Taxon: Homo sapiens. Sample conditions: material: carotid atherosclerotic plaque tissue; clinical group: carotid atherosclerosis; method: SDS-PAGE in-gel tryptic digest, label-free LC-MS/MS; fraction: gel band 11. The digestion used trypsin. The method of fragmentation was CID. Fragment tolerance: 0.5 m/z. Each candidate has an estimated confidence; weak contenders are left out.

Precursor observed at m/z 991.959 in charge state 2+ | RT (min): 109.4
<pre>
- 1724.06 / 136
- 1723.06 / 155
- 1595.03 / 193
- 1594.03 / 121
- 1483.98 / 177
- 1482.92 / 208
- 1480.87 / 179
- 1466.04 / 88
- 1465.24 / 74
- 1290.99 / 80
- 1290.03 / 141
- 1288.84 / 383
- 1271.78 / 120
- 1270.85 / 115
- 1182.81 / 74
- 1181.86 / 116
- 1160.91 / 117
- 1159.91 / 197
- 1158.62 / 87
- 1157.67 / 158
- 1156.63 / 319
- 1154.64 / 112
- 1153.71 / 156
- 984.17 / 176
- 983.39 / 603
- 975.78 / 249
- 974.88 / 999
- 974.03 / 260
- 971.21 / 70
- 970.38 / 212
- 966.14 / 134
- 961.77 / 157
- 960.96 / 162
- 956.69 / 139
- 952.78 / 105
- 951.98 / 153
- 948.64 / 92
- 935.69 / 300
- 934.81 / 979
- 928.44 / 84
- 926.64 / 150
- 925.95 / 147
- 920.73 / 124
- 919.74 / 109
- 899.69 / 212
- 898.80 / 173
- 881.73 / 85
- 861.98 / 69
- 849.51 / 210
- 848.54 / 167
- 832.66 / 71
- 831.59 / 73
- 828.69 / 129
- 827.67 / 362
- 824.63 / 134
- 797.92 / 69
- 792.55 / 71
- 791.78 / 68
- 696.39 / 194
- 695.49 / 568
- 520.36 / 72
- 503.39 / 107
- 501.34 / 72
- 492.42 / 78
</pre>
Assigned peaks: no ion series assigned
ID: unknown
Precursor neutral mass: 1981.903 Da